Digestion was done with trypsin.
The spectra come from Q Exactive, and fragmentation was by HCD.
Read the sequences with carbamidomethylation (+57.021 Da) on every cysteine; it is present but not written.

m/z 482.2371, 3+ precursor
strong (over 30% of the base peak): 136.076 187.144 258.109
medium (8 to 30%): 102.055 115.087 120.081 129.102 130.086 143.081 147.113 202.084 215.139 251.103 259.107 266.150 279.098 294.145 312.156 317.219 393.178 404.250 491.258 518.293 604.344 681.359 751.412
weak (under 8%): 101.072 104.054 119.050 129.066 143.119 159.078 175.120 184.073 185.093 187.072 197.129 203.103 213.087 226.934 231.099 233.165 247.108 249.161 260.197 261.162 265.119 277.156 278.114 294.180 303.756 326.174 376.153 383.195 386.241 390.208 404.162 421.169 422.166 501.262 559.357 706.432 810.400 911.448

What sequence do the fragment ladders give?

Precursor (3+) at m/z 482.2371: neutral mass 1443.689 Da.

Here is the y series, read from the C-terminus and starting from water plus a proton (19.018):
y1 147.113: +128.095 = K
y2 260.197: +113.084 = L/I
y3 317.219: +57.022 = G
y4 404.250: +87.031 = S
y5 518.293: +114.043 = N
y6 681.359: +163.066 = Y
y7 810.400: +129.041 = E
y8 911.448: +101.048 = T
How far from the last y ion to MH+? 533.25 = a gap (residues unknown)

For the b series, read from the N-terminus and start from a proton (1.007):
b2 143.081: +142.074 = tentatively A + A
b3 258.109: +115.028 = D
b4 421.169: +163.060 = Y

Given the precursor mass, the b ion at 421.169 and the y ion at 911.448 break bonds that are 113.09 apart: L/I

That gives (142.074 Da)DYLTEYNSGLK; these steps do not settle the rest. L = Leu or Ile.

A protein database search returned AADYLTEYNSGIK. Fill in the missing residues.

AA weighs 142.074, for the gap of 142.074.
Whole peptide: calculated 1443.688 Da, measured 1443.689.

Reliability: confident
Interpreted peaks:
m/z 136.08: immonium Y
m/z 258.11: b3
m/z 187.14: internal LT-CO
m/z 251.10: internal DY-CO
m/z 147.11: y1
m/z 129.10: y1-H2O
m/z 115.09: a2
m/z 143.08: b2
m/z 404.25: y4
m/z 102.06: immonium E
m/z 681.36: y6
m/z 130.09: y1-NH3
m/z 518.29: y5
m/z 215.14: internal LT
m/z 279.10: internal DY
m/z 317.22: y3
m/z 393.18: a4
m/z 202.08: internal NS
m/z 249.16: internal YL-CO
m/z 260.20: y2
m/z 810.40: y7
m/z 278.11: internal YN
m/z 501.26: y5-NH3
m/z 911.45: y8
m/z 213.09: internal TE-H2O
m/z 203.10: internal TE-CO
m/z 277.16: internal YL
m/z 187.07: internal AD
m/z 231.10: internal TE
m/z 422.17: internal YNSG
m/z 159.08: internal AD-CO
m/z 386.24: y4-H2O
m/z 421.17: b4
m/z 184.07: internal NS-H2O
m/z 197.13: internal LT-H2O